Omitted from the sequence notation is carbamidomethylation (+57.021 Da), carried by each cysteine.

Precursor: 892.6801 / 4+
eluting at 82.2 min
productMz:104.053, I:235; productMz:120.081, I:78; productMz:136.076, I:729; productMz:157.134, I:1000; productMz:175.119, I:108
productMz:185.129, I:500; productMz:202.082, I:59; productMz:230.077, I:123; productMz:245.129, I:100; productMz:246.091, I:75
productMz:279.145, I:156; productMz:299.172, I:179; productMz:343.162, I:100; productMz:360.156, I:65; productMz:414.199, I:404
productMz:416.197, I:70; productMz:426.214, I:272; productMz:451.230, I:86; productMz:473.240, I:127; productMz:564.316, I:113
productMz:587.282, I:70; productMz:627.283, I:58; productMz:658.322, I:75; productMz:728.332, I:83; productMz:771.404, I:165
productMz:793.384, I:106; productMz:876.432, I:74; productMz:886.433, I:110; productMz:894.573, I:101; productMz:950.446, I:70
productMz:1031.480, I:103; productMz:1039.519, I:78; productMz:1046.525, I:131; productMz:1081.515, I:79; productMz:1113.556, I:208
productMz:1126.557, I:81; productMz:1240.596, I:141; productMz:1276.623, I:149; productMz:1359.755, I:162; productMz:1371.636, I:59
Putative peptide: AINDPFIDLNYMVYM[Oxidation]FQYDSTHGKFHGTVK [strong]; else AINDPFIDLNYM[Oxidation]VYMFQYDSTHGKFHGTVK [very weak]
Chemical formula: C164H235N39O47S2; Calculated mass: 3566.6639 Da; Mass error: +7.7 ppm; Matched intensity: 69%; Bonds covered: 10 of 29; Protein match: Glyceraldehyde-3-phosphate dehydrogenase (GAPDH, P04406); Organism: Homo sapiens; Measured neutral mass: 3566.691 Da
Annotation, assuming the first: 876.432 y15(2+), 1031.480 y17(2+), 185.129 b2, 299.172 b3, 414.199 b4, 658.322 b6, 771.404 b7, 886.433 b8, 1113.556 b10, 1276.623 b11, 157.134 a2, 202.082 internal ND-28, 230.077 internal ND, 245.129 internal PF, 343.162 internal IND, 360.156 internal DPF, 473.240 internal DPFI, 104.053 imm M, 120.081 imm F, 136.076 imm Y

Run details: The sample was sourced from Homo sapiens. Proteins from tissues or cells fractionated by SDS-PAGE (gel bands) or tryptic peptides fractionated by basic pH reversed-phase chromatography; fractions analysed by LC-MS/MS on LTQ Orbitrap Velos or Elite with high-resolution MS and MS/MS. Sample details: clinical group: histologically normal; time: adult; material: CD8+ T cells; extract: basic reversed-phase peptide fractionation; method: basic reversed-phase fractionation, LTQ Orbitrap Velos; fraction: 21. Fragmentation | HCD.